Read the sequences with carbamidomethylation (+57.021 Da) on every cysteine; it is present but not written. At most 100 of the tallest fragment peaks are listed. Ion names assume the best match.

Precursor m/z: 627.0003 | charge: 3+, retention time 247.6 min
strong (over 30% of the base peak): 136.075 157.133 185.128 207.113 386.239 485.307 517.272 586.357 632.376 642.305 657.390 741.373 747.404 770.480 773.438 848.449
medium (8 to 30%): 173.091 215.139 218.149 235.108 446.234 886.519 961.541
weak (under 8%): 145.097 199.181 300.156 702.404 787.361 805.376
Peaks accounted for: y8 at 848.45; y5 at 485.31; y6 at 632.38; y7 at 747.40; a2 at 157.13; b2 at 185.13; y9 at 961.54; internal IT at 215.14; y2 at 218.15; b3 at 300.16; b8 at 805.38; b8-H2O at 787.36
Candidate sequences:
#1 LADFGVDSLITDFPGLAK - very strong, 99%
Explained intensity: 41%
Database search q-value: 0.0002
Neutral mass: 1877.979 Da
Residues the ladder does not order: L1-A2, F4-S8, P14-L16, A17-K18

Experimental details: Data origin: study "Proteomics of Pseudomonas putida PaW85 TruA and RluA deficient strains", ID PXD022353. Species: Pseudomonas putida KT2440. Sample details: strain: PaW85 (KT2440 isogenic); material: whole cells; genotype: wild type; medium: M9 glucose + casamino acids; time: mid-log phase. The digesting enzyme was trypsin. Acquisition was done on LTQ Orbitrap XL.